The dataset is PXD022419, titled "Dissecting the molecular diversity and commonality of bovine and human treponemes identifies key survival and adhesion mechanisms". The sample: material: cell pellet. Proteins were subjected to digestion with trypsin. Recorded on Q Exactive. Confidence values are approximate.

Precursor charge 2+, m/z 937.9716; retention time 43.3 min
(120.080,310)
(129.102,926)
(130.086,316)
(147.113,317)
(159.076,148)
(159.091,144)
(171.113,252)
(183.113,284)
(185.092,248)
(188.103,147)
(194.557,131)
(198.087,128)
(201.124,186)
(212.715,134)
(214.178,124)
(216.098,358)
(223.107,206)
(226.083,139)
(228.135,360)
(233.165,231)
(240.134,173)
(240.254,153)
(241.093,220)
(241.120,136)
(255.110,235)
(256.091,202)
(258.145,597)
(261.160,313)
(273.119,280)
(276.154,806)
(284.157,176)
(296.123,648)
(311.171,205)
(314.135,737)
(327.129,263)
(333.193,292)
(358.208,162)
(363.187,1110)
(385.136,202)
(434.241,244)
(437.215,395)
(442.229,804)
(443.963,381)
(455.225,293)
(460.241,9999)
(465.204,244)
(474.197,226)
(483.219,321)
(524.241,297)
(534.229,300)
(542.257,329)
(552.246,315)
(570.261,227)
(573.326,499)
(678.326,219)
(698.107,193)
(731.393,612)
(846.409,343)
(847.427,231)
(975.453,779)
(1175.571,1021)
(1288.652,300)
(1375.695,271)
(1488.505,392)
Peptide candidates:
- IGGTGNSITVEDGTIPSEK: confident
Modifications: none
Theoretical neutral mass: 1873.9269 Da
Mass error: +0.9 ppm
Share of listed intensity explained: 75%
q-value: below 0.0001
Measured neutral mass: 1873.929 Da
Explained peaks:
(120.080,310) = ?
(129.102,926) = y1-H2O
(130.086,316) = y1-NH3
(147.113,317) = y1
(159.076,148) = GT internal
(159.091,144) = ?
(171.113,252) = b2
(183.113,284) = SI-H2O internal
(185.092,248) = PS internal
(188.103,147) = ?
(194.557,131) = ?
(198.087,128) = GGT-H2O internal
(201.124,186) = SI internal
(212.715,134) = ?
(214.178,124) = ?
(216.098,358) = GGT internal
(223.107,206) = ?
(226.083,139) = ?
(228.135,360) = b3
(233.165,231) = ?
(240.134,173) = ?
(240.254,153) = ?
(241.093,220) = ?
(241.120,136) = ?
(255.110,235) = TGN-H2O internal
(256.091,202) = ?
(258.145,597) = y2-H2O
(261.160,313) = ?
(273.119,280) = TGN internal
(276.154,806) = y2
(284.157,176) = ?
(296.123,648) = PSE-H2O internal
(311.171,205) = b4-H2O
(314.135,737) = PSE internal
(327.129,263) = ?
(333.193,292) = ?
(358.208,162) = ?
(363.187,1110) = y3
(385.136,202) = ?
(434.241,244) = ?
(437.215,395) = ?
(442.229,804) = y4-H2O
(443.963,381) = ?
(455.225,293) = ?
(460.241,9999) = y4
(465.204,244) = ?
(474.197,226) = ?
(483.219,321) = b6-NH3
(524.241,297) = ?
(534.229,300) = ?
(542.257,329) = ?
(552.246,315) = ?
(570.261,227) = b7-NH3
(573.326,499) = y5
(678.326,219) = ?
(698.107,193) = ?
(731.393,612) = y7
(846.409,343) = y8
(847.427,231) = ?
(975.453,779) = y9
(1175.571,1021) = y11
(1288.652,300) = y12
(1375.695,271) = y13
(1488.505,392) = ?